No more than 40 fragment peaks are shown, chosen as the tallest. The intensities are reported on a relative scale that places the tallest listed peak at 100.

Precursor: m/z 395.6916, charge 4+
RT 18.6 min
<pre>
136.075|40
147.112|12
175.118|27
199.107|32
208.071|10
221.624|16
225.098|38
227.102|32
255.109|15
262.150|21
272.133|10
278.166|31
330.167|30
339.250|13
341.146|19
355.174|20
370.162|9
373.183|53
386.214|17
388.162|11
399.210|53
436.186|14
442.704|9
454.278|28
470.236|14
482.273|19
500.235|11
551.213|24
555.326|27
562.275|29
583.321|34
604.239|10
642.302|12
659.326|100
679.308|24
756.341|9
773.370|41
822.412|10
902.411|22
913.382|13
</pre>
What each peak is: 136.08 (Y immonium); 551.21 (y(4)); 679.31 (y(5)); 436.19 (y(3)); 147.11 (y(1))
Proposed sequence: LSHYTDAIKDC(cam)EK
Certainty: highly likely
Chemical formula: C67H106N18O24S | Calculated mass: 1578.7348 Da | Precursor mass error: +1.6 ppm | Share of listed intensity explained: 12% | Backbone bonds with an ion: 4 of 12 | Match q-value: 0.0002 | Protein match: Small glutamine-rich tetratricopeptide repeat-containing protein beta (Sgtb, Q8VD33) | Residues: 132-144 | Neutral mass: 1578.737 Da | Order taken from the database: L1-I8, C11-E12
Probably mixed in: TDRPLPENPYHSR, 4+, precursor 396.20. Ions: 175.12 (y(1)); 262.15 (y(2)); 373.18 (b(3)); 399.21 (y(3)); 470.24 (b(4)); 562.28 (y(4)); 583.32 (b(5)); 659.33 (y(5)); 773.37 (y(6)); 902.41 (y(7))

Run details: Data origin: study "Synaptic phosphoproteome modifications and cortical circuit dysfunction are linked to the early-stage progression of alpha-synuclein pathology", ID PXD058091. The sample was obtained from Mus musculus. Digestion enzyme: trypsin. MS/MS on Orbitrap Fusion Lumos, fragmentation by HCD.